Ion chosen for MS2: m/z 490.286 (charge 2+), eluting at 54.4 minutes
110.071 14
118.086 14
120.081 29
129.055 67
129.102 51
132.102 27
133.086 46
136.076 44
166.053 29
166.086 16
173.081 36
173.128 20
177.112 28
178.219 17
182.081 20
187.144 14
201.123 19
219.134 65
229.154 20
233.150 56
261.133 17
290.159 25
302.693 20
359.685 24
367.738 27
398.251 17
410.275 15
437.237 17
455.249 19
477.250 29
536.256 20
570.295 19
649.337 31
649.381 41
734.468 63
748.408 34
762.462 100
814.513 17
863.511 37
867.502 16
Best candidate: KPALPPPLM(ox)
Conf.: 0.90
Lower-ranked matches: -
Formula: C46H78N10O11S | Calculated monoisotopic mass: 978.5572 Da | Intensity explained: 8% | Backbone bonds with an ion: 3 of 8 | Organism: Homo sapiens | Precursor neutral mass: 978.557 Da
Marked peaks: 166.053 y1, 570.295 y5, 410.275 b4, 302.693 b6 2+, 814.513 b8

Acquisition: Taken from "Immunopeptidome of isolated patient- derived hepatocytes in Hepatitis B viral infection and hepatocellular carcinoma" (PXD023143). Sample from Homo sapiens. Experimental condition: extract: HLA-I bound peptides (immunoprecipitation). The workflow contained no protease digestion step. Precursors were fragmented using HCD; instrument: Orbitrap Fusion Lumos.